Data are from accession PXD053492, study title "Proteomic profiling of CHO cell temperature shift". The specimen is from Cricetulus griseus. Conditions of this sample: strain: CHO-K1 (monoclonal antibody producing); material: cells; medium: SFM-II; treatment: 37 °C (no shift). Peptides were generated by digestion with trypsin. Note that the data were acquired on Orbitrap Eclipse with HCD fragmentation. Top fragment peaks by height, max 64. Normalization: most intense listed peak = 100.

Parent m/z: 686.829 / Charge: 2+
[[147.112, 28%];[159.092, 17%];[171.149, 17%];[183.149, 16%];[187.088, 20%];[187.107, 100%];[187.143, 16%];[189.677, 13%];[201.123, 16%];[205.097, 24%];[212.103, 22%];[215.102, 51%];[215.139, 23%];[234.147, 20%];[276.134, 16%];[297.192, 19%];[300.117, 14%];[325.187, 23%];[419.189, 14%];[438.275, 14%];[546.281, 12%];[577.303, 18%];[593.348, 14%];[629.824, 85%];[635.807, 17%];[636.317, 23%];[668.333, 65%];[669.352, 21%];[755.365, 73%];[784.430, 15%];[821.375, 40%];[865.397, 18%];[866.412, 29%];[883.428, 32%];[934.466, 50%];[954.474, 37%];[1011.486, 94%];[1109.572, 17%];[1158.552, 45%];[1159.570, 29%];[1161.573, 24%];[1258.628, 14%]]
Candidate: DVFGAQSPFGGYK
Est. probability: 0.99
Modified residues: none; Monoisotopic mass: 1371.6459 Da; Precursor neutral mass: 1371.643 Da; Cleavage: one end was not made by the enzyme; Order not fixed by the main ion series: D1-V2, P8-Y12
Matched peaks: 147.112 = y1, 187.107 = a2, 205.097 = int. FG, 215.102 = b2, 276.134 = int. FGA, 419.189 = b4, 668.333 = y6, 755.365 = y7, 866.412 = y8-NH3, 883.428 = y8, 954.474 = y9, 1011.486 = y10, 1158.552 = y11